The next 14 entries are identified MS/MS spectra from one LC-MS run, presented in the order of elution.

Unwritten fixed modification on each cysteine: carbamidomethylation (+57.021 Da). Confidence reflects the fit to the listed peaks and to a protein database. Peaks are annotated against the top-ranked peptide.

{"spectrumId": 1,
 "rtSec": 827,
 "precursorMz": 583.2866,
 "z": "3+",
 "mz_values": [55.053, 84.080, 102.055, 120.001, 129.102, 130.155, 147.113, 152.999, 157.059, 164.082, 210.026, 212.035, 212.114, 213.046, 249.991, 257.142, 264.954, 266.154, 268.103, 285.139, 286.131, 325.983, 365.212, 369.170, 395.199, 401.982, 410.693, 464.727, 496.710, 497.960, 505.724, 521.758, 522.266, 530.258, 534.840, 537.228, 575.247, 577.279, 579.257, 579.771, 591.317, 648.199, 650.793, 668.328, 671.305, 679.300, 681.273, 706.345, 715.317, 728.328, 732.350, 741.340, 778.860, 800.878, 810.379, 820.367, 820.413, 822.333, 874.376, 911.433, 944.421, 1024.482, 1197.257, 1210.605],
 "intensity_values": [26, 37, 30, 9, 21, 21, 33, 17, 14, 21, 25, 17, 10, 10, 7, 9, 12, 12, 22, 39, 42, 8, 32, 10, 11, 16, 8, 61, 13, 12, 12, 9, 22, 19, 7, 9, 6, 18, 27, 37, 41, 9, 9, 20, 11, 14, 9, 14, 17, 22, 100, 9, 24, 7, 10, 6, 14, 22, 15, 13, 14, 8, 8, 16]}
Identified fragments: 84.080 K-NH3 immonium, 102.055 E immonium, 129.102 y1-H2O, 147.113 y1, 257.142 a2, 285.139 b2, 365.212 y3, 395.199 int(HKE), 410.693 y7²⁺, 464.727 b7²⁺, 521.758 b8²⁺, 530.258 y9-H2O²⁺, 577.279 p-H2O³⁺, 579.257 b9²⁺, 591.317 y5, 671.305 b5, 706.345 y6, 732.350 y12²⁺, 800.878 y13²⁺, 820.367 y7, 911.433 b7-NH3, 1024.482 b8-H2O
Best hit: FHKEEEKNDPEFAK
P(correct): 90%
Other possibilities: none close
Explained intensity: 46%; Bond coverage: 8 of 13; Order taken from the database: K3-E5, E6-K7, P10-E11, F12-A13

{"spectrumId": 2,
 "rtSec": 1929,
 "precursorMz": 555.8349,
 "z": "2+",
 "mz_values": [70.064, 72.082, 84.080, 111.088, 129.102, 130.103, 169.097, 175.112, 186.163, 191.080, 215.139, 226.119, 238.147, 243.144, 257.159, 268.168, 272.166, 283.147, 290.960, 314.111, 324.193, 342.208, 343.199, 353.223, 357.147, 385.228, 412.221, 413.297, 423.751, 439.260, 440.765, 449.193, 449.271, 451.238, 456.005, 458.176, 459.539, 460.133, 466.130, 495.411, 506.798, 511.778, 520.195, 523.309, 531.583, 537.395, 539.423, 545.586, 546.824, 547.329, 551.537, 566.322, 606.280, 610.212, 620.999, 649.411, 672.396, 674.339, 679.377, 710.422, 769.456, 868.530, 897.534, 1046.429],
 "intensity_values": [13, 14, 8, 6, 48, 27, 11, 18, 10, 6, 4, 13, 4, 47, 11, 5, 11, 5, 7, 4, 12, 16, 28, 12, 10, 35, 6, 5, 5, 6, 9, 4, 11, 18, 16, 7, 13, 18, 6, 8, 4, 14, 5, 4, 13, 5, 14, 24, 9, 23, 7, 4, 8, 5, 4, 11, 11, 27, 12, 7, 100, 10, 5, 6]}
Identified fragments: 70.064 P immonium, 72.082 V immonium, 84.080 K-NH3 immonium, 324.193 b3-H2O, 342.208 b3, 385.228 y7²⁺, 439.260 b4, 440.765 y8-NH3²⁺, 449.271 y8²⁺, 546.824 p-H2O²⁺, 547.329 p-NH3²⁺, 649.411 b6, 672.396 y6, 769.456 y7, 897.534 y8
Best hit: VNKPPLSLSR
P(correct): 90%
Other possibilities: none close
Explained intensity: 33%; Bond coverage: 4 of 9; Order taken from the database: V1-N2, P5-L6, S7-R10

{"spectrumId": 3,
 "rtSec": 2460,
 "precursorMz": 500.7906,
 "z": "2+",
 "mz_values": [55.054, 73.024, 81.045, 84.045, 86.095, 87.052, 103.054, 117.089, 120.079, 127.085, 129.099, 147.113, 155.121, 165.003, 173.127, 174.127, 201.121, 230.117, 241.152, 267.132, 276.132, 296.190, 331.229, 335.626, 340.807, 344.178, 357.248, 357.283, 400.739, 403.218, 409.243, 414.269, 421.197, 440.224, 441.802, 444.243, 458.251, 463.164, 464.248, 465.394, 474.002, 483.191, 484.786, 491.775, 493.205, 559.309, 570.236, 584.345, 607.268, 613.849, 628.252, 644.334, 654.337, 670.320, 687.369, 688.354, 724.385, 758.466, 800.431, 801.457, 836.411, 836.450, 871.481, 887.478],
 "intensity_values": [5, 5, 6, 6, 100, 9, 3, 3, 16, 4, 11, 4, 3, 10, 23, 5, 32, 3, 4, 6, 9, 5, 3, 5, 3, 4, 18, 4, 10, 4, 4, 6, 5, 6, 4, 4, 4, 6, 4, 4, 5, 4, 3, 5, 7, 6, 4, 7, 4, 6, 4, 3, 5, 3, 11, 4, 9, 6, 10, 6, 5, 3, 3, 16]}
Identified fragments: 84.045 Q-NH3 immonium, 86.095 L/I immonium, 147.113 y1, 173.127 a2, 201.121 b2, 357.248 y3, 444.243 y8²⁺, 491.775 p-H2O²⁺, 559.309 y5, 644.334 b6, 687.369 y6, 836.450 b8-H2O, 887.478 y8
Best hit: LSLQSDPIK
P(correct): 99%
Other possibilities: none close
Explained intensity: 45%; Bond coverage: 6 of 8; Order taken from the database: S5-D6, P7-I8

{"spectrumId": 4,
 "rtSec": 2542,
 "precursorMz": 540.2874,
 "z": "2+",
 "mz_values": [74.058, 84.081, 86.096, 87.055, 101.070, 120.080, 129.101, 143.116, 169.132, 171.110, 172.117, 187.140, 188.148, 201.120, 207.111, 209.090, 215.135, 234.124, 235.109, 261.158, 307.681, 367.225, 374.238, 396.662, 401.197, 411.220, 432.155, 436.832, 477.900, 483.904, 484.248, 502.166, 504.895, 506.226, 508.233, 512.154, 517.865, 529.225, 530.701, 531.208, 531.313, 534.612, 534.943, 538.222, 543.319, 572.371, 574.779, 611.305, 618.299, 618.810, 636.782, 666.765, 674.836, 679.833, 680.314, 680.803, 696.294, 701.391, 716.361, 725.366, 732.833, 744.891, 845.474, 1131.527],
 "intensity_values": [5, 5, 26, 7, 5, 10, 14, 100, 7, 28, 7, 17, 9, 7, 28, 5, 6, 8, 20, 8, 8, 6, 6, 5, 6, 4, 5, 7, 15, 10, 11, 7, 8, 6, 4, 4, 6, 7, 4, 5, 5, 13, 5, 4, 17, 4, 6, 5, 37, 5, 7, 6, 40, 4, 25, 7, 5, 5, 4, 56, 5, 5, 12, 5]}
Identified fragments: 84.081 K-NH3 immonium, 86.096 L/I immonium, 87.055 N immonium, 120.080 F immonium, 129.101 y1-H2O, 207.111 a2, 235.109 b2, 261.158 y2, 374.238 y3, 572.371 y5, 845.474 y8
Best hit: SFADSVVINK
P(correct): 90%
Other possibilities: none close
Explained intensity: 19%; Bond coverage: 4 of 9; Order taken from the database: S1-F2, A3-S5, N9-K10

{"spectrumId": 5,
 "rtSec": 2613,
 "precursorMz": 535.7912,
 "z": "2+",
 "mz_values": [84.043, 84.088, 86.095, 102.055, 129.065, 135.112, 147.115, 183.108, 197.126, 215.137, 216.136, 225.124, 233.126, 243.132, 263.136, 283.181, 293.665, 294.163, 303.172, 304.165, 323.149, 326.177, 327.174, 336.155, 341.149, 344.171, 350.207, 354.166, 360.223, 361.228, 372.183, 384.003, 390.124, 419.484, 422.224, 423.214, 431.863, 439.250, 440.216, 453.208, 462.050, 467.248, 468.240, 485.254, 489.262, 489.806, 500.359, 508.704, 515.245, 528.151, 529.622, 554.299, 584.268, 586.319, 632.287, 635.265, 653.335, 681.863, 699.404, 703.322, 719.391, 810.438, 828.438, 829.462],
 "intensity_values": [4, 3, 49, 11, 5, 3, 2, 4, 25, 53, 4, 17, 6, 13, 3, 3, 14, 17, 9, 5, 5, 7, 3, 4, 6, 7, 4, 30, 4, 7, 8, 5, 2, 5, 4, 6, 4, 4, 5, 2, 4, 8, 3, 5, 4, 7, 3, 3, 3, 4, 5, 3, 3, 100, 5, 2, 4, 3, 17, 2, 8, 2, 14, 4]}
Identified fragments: 84.043 E-H2O immonium, 86.095 L/I immonium, 102.055 a1, 147.115 y1, 215.137 a2, 225.124 b2-H2O, 243.132 b2, 293.665 y5²⁺, 350.207 y6²⁺, 354.166 b3-H2O, 360.223 y3, 372.183 b3, 440.216 int(PENV), 467.248 b4-H2O, 485.254 b4, 489.262 y4, 586.319 y5, 699.404 y6, 810.438 y7-H2O, 828.438 y7
Best hit: EIELPENVK
P(correct): 99%
Other possibilities: none close
Explained intensity: 62%; Bond coverage: 6 of 8; Order taken from the database: E1-I2, N7-V8

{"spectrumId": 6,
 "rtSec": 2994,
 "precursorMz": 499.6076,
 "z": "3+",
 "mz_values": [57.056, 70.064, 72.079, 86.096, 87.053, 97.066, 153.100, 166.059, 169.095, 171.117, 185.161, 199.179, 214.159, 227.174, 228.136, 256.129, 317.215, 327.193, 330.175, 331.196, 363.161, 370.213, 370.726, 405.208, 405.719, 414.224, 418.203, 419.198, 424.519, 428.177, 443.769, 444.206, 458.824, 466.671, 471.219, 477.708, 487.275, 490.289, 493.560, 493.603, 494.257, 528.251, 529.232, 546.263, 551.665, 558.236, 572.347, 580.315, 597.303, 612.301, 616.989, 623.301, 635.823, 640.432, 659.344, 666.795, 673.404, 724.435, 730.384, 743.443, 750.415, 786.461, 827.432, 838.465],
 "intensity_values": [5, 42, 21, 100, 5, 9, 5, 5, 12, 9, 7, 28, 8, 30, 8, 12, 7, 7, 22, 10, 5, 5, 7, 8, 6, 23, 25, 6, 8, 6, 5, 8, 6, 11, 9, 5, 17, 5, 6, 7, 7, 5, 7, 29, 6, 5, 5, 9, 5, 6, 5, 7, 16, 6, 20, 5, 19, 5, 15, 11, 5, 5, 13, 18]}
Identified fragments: 70.064 P immonium, 86.096 L/I immonium, 169.095 int(PA), 199.179 a2, 227.174 b2, 256.129 int(SPA), 330.175 y5²⁺, 414.224 y7²⁺, 418.203 y3, 493.603 p-H2O³⁺, 528.251 y4-H2O, 529.232 y4-NH3, 546.263 y4, 635.823 y12²⁺, 659.344 y5, 730.384 y6, 827.432 y7, 838.465 b9
Best hit: LILGADSPAIQENR
P(correct): 90%
Other possibilities: none close
Explained intensity: 55%; Bond coverage: 6 of 13; Order taken from the database: L3-S7, E12-R14

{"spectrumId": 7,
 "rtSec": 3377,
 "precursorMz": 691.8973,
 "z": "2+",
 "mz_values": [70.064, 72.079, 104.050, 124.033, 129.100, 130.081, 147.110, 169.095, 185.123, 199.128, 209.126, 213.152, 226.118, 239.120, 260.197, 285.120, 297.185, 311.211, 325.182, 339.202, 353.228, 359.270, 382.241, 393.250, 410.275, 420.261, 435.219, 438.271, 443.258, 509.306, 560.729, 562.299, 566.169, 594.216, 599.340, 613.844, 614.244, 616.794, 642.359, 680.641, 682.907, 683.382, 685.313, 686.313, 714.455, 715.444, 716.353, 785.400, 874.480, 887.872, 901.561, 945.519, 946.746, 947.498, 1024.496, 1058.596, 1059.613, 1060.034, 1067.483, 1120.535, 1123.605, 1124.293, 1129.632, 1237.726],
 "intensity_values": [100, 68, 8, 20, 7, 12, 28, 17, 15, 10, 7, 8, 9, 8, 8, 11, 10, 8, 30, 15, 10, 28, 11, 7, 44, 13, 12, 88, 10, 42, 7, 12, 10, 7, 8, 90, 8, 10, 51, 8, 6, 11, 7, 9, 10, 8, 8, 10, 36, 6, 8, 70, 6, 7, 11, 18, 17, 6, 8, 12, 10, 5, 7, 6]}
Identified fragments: 70.064 P immonium, 72.079 V immonium, 129.100 a2, 226.118 int(GPA), 260.197 y2, 325.182 b4, 339.202 int(GPAL), 359.270 y3, 410.275 a5, 420.261 b5-H2O, 438.271 b5, 509.306 b6, 613.844 y12²⁺, 642.359 y13²⁺, 683.382 p-NH3²⁺, 714.455 y7, 874.480 y8, 945.519 y9, 1058.596 y10, 1123.605 b12, 1129.632 y11
Best hit: VGPALACGNAIVIK
P(correct): 99%
Other possibilities: none close
Explained intensity: 64%; Bond coverage: 9 of 13; Order taken from the database: G8-I11, I13-K14

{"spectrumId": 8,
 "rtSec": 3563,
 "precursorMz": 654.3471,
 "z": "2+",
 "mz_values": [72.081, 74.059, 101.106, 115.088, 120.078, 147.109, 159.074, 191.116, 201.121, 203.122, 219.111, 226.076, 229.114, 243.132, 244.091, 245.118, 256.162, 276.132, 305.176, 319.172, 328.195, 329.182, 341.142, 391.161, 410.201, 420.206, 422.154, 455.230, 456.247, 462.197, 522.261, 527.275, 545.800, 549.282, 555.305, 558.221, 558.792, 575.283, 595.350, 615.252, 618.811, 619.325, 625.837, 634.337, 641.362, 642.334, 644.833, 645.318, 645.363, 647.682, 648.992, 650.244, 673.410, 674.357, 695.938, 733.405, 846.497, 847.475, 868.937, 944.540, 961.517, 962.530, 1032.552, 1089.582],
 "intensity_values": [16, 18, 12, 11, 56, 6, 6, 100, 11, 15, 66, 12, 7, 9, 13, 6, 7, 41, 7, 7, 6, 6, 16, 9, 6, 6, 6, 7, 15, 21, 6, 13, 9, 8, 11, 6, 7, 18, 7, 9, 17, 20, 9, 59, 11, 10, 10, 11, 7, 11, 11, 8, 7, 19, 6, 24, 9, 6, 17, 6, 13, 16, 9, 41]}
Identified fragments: 72.081 V immonium, 74.059 T immonium, 101.106 K immonium, 120.078 F immonium, 147.109 y1, 159.074 int(SA), 191.116 a2, 201.121 y2-NH3, 219.111 b2, 244.091 int(GAD), 276.132 b3, 305.176 y3, 391.161 int(FGAD), 420.206 y4, 462.197 b5, 575.283 b6, 634.337 y6, 733.405 y7, 846.497 y8, 961.517 y9, 1032.552 y10, 1089.582 y11
Best hit: AFGADLVLTDSAK
P(correct): 99%
Other possibilities: none close
Explained intensity: 58%; Bond coverage: 9 of 12; Order taken from the database: A1-F2, L8-T9, S11-A12

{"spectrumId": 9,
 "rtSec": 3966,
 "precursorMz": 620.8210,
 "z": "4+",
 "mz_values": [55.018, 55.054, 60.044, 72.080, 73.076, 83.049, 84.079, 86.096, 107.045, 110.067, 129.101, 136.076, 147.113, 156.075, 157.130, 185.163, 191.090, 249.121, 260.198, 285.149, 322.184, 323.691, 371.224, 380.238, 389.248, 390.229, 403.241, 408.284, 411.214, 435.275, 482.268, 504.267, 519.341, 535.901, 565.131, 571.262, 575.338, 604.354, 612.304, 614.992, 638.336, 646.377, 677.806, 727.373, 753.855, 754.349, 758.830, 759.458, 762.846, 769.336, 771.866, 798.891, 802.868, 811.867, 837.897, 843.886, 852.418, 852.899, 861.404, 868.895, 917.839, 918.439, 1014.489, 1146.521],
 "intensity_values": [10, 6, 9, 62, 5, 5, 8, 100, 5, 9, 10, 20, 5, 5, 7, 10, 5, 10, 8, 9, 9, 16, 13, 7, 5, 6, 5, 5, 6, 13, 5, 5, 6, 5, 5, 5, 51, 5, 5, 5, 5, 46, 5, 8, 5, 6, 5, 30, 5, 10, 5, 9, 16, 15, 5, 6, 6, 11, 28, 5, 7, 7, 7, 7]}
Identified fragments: 60.044 S immonium, 72.080 V immonium, 86.096 L/I immonium, 129.101 y1-H2O, 136.076 Y immonium, 147.113 y1, 260.198 y2, 322.184 b3, 323.691 y6²⁺, 371.224 y3-H2O, 380.238 y7²⁺, 435.275 b4, 575.338 y5, 612.304 b16³⁺, 646.377 y6, 677.806 b12-H2O²⁺, 727.373 b6, 759.458 y7, 802.868 b14-H2O²⁺, 811.867 b14²⁺, 852.899 b15-NH3²⁺, 861.404 b15²⁺, 1014.489 b9
Best hit: LAHLYETGEDKDYSVLASVELK
P(correct): 90%
Other possibilities: none close
Explained intensity: 66%; Bond coverage: 10 of 21; Order taken from the database: L1-H3, Y5-E6, T7-E9, D10-S14, S18-E20

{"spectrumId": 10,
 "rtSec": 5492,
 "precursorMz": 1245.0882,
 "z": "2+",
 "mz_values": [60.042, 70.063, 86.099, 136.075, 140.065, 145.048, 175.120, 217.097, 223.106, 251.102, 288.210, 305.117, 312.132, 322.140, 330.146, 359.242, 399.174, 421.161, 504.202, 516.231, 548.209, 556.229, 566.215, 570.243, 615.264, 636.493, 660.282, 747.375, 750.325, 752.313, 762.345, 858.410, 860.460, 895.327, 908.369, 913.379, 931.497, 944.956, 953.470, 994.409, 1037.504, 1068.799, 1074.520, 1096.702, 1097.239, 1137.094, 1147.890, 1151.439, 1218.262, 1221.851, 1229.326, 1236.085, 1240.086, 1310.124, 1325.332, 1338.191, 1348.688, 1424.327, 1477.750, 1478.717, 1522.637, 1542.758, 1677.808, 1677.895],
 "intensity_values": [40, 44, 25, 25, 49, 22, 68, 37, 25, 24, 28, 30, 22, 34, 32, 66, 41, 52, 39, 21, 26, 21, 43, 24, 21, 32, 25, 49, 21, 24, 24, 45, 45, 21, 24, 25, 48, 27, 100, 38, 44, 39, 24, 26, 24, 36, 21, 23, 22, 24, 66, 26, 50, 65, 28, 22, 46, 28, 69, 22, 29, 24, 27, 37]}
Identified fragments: 70.063 P immonium, 86.099 L/I immonium, 136.075 Y immonium, 175.120 y1, 217.097 b2-H2O, 330.146 int(PMT), 359.242 y3, 566.215 b5-H2O, 747.375 y6, 860.460 y7, 913.379 b8, 931.497 y8, 944.956 y17-NH3²⁺, 953.470 y17²⁺, 1037.504 y19-H2O²⁺, 1236.085 p-H2O²⁺, 1348.688 y12, 1477.750 y13
Best hit: FSYGEPMTVESTTQALCDLALR
P(correct): 90%
Other possibilities: none close
Explained intensity: 37%; Bond coverage: 9 of 21; Order taken from the database: F1-E5, P6-T8, S11-Q14, C17-L19, A20-L21

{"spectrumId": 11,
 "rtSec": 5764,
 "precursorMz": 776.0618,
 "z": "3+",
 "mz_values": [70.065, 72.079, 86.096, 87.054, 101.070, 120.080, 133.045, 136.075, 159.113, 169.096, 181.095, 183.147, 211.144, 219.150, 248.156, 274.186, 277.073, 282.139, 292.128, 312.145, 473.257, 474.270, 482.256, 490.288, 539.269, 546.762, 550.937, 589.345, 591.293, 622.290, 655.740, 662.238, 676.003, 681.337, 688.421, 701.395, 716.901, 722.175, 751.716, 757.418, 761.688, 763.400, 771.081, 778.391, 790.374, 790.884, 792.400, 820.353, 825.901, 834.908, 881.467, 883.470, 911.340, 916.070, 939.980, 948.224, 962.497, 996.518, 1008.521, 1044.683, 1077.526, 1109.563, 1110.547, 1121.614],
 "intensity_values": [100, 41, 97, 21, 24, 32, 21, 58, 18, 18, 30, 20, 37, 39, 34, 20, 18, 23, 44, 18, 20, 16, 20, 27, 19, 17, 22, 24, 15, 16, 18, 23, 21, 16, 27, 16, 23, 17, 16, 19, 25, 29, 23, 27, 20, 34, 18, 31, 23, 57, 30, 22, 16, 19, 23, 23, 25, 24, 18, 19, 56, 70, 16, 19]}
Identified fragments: 70.065 P immonium, 72.079 V immonium, 86.096 L/I immonium, 101.070 Q immonium, 120.080 F immonium, 136.075 Y immonium, 219.150 a2, 274.186 y2, 474.270 b5, 539.269 y9²⁺, 681.337 y5, 701.395 b7, 778.391 y6, 1077.526 y9, 1121.614 b11
Best hit: VFAGVVQLGSYQPAMPFMEVR
P(correct): 90%
Other possibilities: none close
Explained intensity: 33%; Bond coverage: 7 of 20; Order taken from the database: V1-V5, V6-Q7, L8-Y11, P13-M15, F17-E19, V20-R21

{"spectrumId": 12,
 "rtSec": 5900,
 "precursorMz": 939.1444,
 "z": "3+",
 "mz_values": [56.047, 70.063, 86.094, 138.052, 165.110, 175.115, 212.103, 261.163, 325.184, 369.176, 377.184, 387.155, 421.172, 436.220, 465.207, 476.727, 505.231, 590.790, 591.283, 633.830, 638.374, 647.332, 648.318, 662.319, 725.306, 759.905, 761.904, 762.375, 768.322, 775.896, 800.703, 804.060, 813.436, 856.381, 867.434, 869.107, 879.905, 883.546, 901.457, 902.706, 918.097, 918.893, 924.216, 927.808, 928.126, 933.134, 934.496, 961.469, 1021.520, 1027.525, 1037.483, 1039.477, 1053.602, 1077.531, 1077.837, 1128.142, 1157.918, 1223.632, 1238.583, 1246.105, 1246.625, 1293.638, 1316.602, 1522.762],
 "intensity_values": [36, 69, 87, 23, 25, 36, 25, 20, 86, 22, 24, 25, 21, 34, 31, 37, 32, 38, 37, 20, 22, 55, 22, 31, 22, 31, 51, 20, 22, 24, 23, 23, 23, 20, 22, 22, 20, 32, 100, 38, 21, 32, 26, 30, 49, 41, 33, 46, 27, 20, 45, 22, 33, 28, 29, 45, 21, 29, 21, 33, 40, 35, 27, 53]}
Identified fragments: 70.063 P immonium, 86.094 L/I immonium, 212.103 b2, 325.184 b3, 377.184 y3, 421.172 int(QEY), 436.220 b4-NH3, 590.790 b10²⁺, 647.332 b11²⁺, 662.319 y6, 856.381 b7-NH3, 933.134 p-H2O³⁺, 1027.525 y19-NH3²⁺, 1037.483 y9, 1246.105 y22²⁺, 1293.638 b11, 1522.762 y14
Best hit: NPIQEYQVAHIPGALFFDIDGISDR
P(correct): 90%
Other possibilities: none close
Explained intensity: 34%; Bond coverage: 7 of 24; Order taken from the database: N1-P2, Q4-H10, P12-F16, F17-I19, D20-I22, S23-R25

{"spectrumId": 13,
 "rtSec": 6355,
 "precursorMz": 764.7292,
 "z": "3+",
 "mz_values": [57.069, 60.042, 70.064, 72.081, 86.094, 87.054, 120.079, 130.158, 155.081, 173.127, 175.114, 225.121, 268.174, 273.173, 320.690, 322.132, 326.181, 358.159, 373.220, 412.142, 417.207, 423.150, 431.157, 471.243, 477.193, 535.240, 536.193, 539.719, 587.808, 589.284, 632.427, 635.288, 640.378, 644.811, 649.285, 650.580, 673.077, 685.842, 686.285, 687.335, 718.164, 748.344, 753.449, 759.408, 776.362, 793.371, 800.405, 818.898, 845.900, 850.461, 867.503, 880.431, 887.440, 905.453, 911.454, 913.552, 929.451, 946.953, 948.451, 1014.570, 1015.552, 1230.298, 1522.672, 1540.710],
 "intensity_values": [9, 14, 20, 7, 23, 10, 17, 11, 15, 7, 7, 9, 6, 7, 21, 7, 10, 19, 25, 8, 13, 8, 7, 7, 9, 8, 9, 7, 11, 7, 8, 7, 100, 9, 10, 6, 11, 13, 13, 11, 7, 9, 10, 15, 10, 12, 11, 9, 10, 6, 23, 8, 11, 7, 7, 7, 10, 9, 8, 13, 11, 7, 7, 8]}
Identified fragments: 70.064 P immonium, 72.081 V immonium, 86.094 L/I immonium, 87.054 N immonium, 120.079 F immonium, 155.081 int(PG), 225.121 b2-H2O, 320.690 y6²⁺, 358.159 b3, 373.220 y3, 471.243 b4, 536.193 int(NCFN), 587.808 y10²⁺, 640.378 y6, 685.842 y12-NH3²⁺, 687.335 b6-H2O, 753.449 y7, 867.503 y8, 887.440 b8-H2O, 905.453 b8, 911.454 y16²⁺, 1014.570 y9, 1522.672 b13-NH3
Best hit: ELDLYASLVNCFNLPGLPTR
P(correct): 90%
Other possibilities: none close
Explained intensity: 52%; Bond coverage: 9 of 19; Order taken from the database: E1-D3, Y5-L8, V9-N10, P15-L17, P18-R20

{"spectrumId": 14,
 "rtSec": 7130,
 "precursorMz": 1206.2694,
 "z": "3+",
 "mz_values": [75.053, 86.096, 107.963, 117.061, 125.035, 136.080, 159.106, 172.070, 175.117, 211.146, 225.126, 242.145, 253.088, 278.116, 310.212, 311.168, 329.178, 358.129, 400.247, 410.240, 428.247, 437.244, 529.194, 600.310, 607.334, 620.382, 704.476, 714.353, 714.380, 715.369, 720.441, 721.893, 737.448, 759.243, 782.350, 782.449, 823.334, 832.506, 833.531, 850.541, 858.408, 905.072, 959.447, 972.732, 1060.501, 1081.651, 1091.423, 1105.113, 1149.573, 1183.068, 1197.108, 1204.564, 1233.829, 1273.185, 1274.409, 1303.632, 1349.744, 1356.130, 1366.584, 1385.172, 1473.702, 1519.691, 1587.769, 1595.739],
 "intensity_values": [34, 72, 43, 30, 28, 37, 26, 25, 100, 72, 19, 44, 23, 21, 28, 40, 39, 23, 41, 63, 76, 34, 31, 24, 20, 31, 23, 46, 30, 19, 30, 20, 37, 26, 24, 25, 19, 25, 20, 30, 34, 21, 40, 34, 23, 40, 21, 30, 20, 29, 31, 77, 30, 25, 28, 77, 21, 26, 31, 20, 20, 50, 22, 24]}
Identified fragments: 86.096 L/I immonium, 172.070 int(NG), 175.117 y1, 225.126 b2-NH3, 242.145 b2, 310.212 int(VPL), 311.168 b3-H2O, 329.178 b3, 410.240 b4-H2O, 428.247 b4, 437.244 y3, 600.310 y4, 620.382 b6-H2O, 714.353 y5, 720.441 b7-NH3, 737.448 b7, 850.541 b8, 858.408 y7, 959.447 y8, 1060.501 y9, 1204.564 y11, 1303.632 y12, 1473.702 y14, 1587.769 y15
Best hit: IQSVPLVIGQFMEMVDQNNGIVGSTTGSNYYVR
P(correct): 90%
Other possibilities: none close
Explained intensity: 47%; Bond coverage: 16 of 32; Order taken from the database: I1-Q2, P5-V7, G9-N18, G20-I21, G23-S24, G27-S28, Y31-V32

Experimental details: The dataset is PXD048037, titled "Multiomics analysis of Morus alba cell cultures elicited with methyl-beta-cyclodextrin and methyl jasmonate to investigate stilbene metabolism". Organism: Morus alba. Conditions of this sample: material: suspension culture cells; extract: total protein, phenol extraction, tryptic digest; time: 24 h. The proteins were cleaved with trypsin. Instrument and fragmentation method: 6550 iFunnel Q-TOF LC/MS, CID.